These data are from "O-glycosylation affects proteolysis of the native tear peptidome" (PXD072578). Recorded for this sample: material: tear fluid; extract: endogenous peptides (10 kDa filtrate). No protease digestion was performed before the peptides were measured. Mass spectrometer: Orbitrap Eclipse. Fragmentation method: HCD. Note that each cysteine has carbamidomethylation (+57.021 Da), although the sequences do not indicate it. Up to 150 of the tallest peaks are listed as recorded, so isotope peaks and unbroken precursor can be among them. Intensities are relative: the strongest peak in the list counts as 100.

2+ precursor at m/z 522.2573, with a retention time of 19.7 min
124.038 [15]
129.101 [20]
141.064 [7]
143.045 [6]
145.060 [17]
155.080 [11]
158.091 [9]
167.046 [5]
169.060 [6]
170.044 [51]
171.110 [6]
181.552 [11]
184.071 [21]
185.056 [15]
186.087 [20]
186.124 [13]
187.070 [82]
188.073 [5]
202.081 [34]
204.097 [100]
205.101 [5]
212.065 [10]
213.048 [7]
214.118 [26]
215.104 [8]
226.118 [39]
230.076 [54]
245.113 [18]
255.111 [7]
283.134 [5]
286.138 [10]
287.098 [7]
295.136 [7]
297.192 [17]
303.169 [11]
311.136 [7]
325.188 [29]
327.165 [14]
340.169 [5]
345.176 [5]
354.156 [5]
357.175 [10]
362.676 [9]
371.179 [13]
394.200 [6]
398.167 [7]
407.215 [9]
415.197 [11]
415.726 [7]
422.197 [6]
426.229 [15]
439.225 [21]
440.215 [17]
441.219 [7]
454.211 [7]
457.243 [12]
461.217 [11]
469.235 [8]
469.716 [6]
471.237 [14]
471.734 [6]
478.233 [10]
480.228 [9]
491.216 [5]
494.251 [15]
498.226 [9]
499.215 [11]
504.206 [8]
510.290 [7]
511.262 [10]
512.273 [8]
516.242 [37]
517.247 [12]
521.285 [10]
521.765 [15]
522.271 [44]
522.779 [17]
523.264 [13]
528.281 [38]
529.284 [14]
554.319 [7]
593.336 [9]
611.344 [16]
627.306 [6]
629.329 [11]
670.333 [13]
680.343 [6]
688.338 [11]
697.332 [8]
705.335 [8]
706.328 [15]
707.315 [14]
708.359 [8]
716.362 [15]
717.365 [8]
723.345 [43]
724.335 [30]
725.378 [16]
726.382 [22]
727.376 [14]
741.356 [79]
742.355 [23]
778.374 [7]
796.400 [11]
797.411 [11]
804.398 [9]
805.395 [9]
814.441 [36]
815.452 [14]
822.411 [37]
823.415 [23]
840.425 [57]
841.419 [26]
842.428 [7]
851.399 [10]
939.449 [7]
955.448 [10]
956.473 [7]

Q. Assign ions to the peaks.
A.
y2 204.097
y3 303.169
y6 528.281
y7 629.329
y9 814.441
b2 230.076
b3 287.098
b4 415.197
b5 516.242
b8 741.356
b8(2+) 371.179
b9 840.425
y2-H2O 186.087
y2-NH3 187.070
y3-NH3 286.138
y4-NH3 357.175
y6-NH3 511.262
y9-NH3 797.411
b2-H2O 212.065
b2-NH3 213.048
b4-NH3 398.167
b5-H2O 498.226
b5-NH3 499.215
b8-H2O 723.345
b8-NH3 724.335
b9-H2O 822.411
a2 202.081
int PG 155.080
int GK 186.124
int VN 214.118
int PGA 226.118
int PGAV 325.188
int TPGA 327.165
y2-NH3 iso1 188.073
y2 iso1 205.101
b5 iso1 517.247
y6 iso1 529.284
b8 iso1 742.355
b9-H2O iso1 823.415

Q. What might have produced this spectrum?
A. NDGKTPGAVNA
Reliability: 99%
Alternative assignments: none in contention

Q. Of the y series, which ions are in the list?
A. y2, y3, y6, y7 and y9.